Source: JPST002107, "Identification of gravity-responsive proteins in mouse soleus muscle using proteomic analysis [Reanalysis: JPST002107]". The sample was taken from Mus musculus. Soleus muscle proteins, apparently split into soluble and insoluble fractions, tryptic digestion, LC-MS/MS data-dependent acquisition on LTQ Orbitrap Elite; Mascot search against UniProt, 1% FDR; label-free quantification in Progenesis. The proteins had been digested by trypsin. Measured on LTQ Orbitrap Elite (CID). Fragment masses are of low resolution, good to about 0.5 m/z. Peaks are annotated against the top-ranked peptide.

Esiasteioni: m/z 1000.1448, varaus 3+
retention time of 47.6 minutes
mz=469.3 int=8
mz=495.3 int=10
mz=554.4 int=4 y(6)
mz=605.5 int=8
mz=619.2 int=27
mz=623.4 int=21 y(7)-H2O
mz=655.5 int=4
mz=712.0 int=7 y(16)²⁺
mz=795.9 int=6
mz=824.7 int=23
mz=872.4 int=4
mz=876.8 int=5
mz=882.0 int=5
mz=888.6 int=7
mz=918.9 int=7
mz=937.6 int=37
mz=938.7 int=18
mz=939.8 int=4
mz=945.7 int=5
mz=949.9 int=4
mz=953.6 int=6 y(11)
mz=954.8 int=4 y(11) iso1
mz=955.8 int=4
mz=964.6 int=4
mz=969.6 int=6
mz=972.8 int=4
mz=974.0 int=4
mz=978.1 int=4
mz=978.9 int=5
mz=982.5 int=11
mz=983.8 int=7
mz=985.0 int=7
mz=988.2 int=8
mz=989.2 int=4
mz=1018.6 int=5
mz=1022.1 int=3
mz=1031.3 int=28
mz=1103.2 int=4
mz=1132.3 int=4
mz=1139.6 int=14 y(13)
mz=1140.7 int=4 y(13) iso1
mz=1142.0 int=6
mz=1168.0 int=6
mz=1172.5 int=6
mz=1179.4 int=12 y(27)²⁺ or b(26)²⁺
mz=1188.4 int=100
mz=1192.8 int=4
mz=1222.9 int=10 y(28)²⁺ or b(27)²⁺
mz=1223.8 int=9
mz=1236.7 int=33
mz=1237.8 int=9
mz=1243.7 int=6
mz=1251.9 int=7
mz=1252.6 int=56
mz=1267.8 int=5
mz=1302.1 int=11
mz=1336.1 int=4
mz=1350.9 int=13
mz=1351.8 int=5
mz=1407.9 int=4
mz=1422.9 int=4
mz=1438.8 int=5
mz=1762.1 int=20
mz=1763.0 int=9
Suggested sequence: GHRGFSGLQGPPGSPGSPGEQ(deam)GPSGASGPAGPR - outside chance, 35%; something unlisted - favoured, 65%
Precursor neutral mass: 2997.413 Da